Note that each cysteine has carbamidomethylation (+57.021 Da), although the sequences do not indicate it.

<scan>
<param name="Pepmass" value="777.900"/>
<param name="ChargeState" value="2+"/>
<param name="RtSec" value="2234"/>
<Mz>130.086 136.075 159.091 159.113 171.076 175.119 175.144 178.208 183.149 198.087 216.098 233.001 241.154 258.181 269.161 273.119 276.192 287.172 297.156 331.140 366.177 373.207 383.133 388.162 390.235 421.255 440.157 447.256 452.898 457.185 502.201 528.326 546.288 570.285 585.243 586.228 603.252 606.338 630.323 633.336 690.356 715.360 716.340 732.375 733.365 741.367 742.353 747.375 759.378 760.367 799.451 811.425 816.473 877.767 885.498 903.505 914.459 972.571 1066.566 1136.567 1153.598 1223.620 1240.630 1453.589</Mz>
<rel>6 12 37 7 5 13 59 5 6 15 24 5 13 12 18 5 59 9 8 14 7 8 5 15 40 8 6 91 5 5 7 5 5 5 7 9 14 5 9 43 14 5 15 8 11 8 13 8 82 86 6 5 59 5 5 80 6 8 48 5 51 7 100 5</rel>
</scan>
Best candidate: AGSVSSYSPINAFVR
P(correct): 99%
Lower-ranked matches: -
Mods: none
Monoisotopic mass: 1553.7838 Da
Intensity explained: 34%
From protein: YD repeat protein (Fjoh_0606, A5FMC0)
Residues: 1758-1772
Taxon: Flavobacterium johnsoniae
Precursor neutral mass: 1553.785 Da
Matched peaks: 175.119 y1, 421.255 y3, 606.338 y5, 816.473 y7, 903.505 y8, 1066.566 y9, 1153.598 y10, 1240.630 y11, 216.098 b3, 799.451 y7-NH3, 885.498 y8-H2O, 1136.567 y10-NH3, 198.087 b3-H2O, 297.156 b4-H2O, 136.075 imm. Y

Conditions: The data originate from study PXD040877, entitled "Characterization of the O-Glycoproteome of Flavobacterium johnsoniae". Species sampled: Flavobacterium johnsoniae UW101. Conditions of this sample: strain: UW101; extract: SDS-PAGE gel bands, trypsin digest. Protease: trypsin. Acquisition instrument: Orbitrap Fusion Lumos.